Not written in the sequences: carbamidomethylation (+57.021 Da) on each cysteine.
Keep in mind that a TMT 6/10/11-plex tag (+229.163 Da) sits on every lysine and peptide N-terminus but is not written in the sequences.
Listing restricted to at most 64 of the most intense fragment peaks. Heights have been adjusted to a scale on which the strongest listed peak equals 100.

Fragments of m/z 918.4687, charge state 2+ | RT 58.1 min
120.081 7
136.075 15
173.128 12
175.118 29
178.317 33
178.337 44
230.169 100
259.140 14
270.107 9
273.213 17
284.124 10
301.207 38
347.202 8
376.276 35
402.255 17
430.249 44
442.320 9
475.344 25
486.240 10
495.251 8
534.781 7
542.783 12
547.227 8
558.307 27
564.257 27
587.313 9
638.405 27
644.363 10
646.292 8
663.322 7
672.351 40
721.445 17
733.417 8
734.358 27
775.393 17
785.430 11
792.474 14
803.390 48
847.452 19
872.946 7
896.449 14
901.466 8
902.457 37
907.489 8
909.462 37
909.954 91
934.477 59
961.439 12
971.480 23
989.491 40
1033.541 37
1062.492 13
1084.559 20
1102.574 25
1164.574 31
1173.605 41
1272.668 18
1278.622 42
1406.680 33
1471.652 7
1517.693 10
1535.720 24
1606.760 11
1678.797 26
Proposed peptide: AEQNMVSIAVGCATR
Posterior probability: 0.99
Modifications: only the fixed ones
Molecular formula: C72[13C]4H131N22[15N]O25S2
Calculated mass: 1834.9232 Da
Bond coverage: 12 of 14
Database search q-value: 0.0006
Protein: Transketolase (TKT, P29401)
Protein's organism: Homo sapiens
Neutral mass: 1834.923 Da
Peptide ends: one end was not made by the enzyme
Stretches of unproven order: G11-C12, A13-T14
What each peak is: 175.118: y1, 230.169: whole tag, 259.140: y2-17, 273.213: a1, 301.207: b1, 347.202: y3, 402.255: a2, 430.249: b2, 547.227: y5-17, 558.307: b3, 564.257: y5, 646.292: y6-17, 663.322: y6, 672.351: b4, 734.358: y7, 775.393: a5, 803.390: b5, 847.452: y8, 902.457: b6, 909.462: parent-18^2+, 909.954: parent-17^2+, 934.477: y9, 971.480: b7-18, 989.491: b7, 1033.541: y10, 1084.559: b8-18, 1102.574: b8, 1164.574: y11, 1173.605: b9, 1272.668: b10, 1278.622: y12, 1406.680: y13, 1535.720: y14

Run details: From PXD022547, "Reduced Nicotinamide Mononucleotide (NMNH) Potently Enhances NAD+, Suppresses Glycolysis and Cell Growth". The sample was taken from Homo sapiens. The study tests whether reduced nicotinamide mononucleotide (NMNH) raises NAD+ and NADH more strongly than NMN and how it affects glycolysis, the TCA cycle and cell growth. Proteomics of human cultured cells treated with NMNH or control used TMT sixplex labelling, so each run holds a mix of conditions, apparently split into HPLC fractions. Conditions of this sample: material: cultured cells. Protease for the digest: trypsin. The spectra come from Orbitrap Fusion Lumos, and fragmentation was by HCD.